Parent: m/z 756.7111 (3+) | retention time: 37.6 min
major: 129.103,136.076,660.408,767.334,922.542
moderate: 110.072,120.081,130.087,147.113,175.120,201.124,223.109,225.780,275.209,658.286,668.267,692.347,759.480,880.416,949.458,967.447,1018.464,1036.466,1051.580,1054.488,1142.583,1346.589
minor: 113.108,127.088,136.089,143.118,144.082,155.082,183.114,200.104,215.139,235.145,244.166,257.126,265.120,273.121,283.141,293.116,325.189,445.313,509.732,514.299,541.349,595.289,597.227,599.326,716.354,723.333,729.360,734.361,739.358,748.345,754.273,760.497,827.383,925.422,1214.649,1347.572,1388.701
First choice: GDGTHEAVLSSYEYVSQGLKK, probability 99%
Modifications: none
Error: +2.0 ppm
Matched intensity: 63%
Precursor neutral mass: 2267.111 Da
Order taken from the database: G1-E6, S16-Q17, G18-L19
Matched peaks: [(147.113, "y1"), (275.209, "y2"), (445.313, "y4"), (660.408, "y6"), (759.480, "y7"), (922.542, "y8"), (1051.580, "y9"), (1214.649, "y10"), (1388.701, "y12"), (597.227, "b6"), (668.267, "b7"), (767.334, "b8"), (880.416, "b9"), (967.447, "b10"), (1054.488, "b11"), (1346.589, "b13"), (129.103, "y1-H2O"), (130.087, "y1-NH3"), (1036.466, "b11-H2O"), (183.114, "internal LS-H2O"), (201.124, "internal LS"), (265.120, "internal YE-CO"), (273.121, "internal SQG"), (293.116, "internal YE"), (110.072, "immonium H"), (136.076, "immonium Y")]

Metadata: Sample species: Triticum aestivum. GFP-tagged wheat proteins TaRACK1B, TaSGT1 and TaHSP90 were transiently expressed in wheat protoplasts and immunoprecipitated to identify their co-purifying interacting proteins by LC-MS/MS. Each run holds the pull-down of one bait protein. The sample: material: protoplasts; genotype: transient expression of TaSGT1-GFP; treatment: bait TaSGT1-GFP; time: 16 h after transfection; extract: immunoprecipitation eluate. Enzyme used for proteolysis: trypsin. Fragmentation technique: HCD.